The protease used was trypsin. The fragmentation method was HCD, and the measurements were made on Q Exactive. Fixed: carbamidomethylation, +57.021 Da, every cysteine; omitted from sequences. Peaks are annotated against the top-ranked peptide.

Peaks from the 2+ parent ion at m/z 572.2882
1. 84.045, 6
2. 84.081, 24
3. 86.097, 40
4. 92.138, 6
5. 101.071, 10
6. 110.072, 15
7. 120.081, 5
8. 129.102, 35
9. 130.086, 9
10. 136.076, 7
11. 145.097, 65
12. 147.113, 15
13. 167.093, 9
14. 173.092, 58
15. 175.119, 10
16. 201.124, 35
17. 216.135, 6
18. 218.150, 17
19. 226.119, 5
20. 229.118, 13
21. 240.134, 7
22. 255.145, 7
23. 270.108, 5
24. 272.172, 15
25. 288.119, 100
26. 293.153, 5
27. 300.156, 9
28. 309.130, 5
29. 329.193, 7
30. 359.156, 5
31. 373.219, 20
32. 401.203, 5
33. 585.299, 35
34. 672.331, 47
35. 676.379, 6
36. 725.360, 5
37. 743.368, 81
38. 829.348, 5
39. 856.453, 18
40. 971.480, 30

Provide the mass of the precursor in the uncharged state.
Neutral mass = 2 × (m/z − 1.00728) = 1142.562 Da.

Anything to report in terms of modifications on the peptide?
No, none to report.

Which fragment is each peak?
y1+ +R (175.119) | y2+ +P (272.172) | y3+ +T (373.219) | y5+ +PD (585.299) | y5++ (293.153) | y6+ +S (672.331) | y7+ +A (743.368) | y8+ +I (856.453) | y9+ +D (971.480) | b2+ +TA (173.092) | b3+ +D (288.119) | b4+ +I (401.203) | y2-NH3+ (255.145) | y7-H2O+ (725.360) | b3-H2O+ (270.108) | a2+ (145.097) | internal-DI-CO (201.124) | internal-DI (229.118) | internal-ADI (300.156) | imm(L/I) (86.097)

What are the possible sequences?
#1 TADIASPDTPR - 99%

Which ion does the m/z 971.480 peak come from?
The annotation at m/z 971.480 is y9+, which stands for the last 9 residues (DIASPDTPR), charge 1+.